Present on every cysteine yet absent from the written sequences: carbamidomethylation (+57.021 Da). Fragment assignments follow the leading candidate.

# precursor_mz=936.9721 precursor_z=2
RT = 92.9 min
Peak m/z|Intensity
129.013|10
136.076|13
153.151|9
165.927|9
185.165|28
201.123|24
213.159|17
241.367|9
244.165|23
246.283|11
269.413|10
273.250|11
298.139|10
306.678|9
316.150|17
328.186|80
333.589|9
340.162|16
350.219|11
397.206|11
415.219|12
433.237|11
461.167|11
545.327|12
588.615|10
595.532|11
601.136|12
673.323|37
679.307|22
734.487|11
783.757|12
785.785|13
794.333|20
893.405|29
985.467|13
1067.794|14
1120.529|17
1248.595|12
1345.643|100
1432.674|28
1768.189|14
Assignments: 244.165 = y2, 679.307 = y6, 794.333 = y7, 893.405 = y8, 1120.529 = y10, 1248.595 = y11, 1345.643 = y12, 673.323 = y12++, 1432.674 = y13, 213.159 = b2, 328.186 = b3, 415.219 = y4-NH3, 185.165 = a2, 201.123 = internal LS, 298.139 = internal DLS-H2O, 316.150 = internal DLS, 340.162 = internal PQN
Possible peptides:
* LVDLSPQNLVDCSSTPK - almost certain
PTMs: only the fixed ones
Matched intensity: 65%
Bonds covered: 10 of 16
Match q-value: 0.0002
From protein: Cathepsin S (CTSS, A0A671VI60)
Protein positions: 178-194
Taxon: Sparus aurata
Order not shown by the fragments: L1-V2, N8-L9, C12-T15, P16-K17

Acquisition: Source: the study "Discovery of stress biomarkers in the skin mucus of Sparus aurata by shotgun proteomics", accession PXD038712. Taxonomy: Sparus aurata. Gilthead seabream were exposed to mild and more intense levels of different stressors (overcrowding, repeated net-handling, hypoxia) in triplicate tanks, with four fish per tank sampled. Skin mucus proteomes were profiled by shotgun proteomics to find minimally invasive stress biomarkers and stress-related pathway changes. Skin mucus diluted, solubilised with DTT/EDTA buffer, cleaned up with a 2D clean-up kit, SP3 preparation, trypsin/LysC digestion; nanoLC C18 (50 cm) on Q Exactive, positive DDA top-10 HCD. Sample details: material: skin mucus; treatment: hypoxia. The peptides come from proteins digested with trypsin. Data were collected on Q Exactive.